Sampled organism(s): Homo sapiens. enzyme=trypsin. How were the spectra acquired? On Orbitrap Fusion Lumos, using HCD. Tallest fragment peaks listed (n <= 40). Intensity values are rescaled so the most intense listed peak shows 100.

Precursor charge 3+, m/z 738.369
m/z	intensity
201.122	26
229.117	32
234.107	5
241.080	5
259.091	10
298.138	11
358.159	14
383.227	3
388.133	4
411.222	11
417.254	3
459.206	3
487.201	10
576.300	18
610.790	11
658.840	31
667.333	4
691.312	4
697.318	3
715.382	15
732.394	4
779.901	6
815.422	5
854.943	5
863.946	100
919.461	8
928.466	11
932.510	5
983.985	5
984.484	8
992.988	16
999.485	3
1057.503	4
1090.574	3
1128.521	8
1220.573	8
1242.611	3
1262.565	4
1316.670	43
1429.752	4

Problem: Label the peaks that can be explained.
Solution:
201.12: a2+
229.12: b2+
241.08: internal EE-H2O
259.09: internal EE
298.14: internal EPA
358.16: b3+
388.13: internal EEE
411.22: internal PAEL
417.25: y3+
459.21: a4+
487.20: b4+
658.84: y12++
715.38: y13++
732.39: y6+
779.90: y14++
815.42: y15++
854.94: y16-H2O++
863.95: y16++
919.46: y17-H2O++
928.47: y17++
932.51: y8+
983.99: y18-H2O++
984.48: y18-H2O++ iso1
992.99: y18++
1057.50: y19++
1090.57: y10+
1316.67: y12+
1429.75: y13+

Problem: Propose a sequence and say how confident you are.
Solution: VEEEPAELPEGTSLTVDNKR (0.99)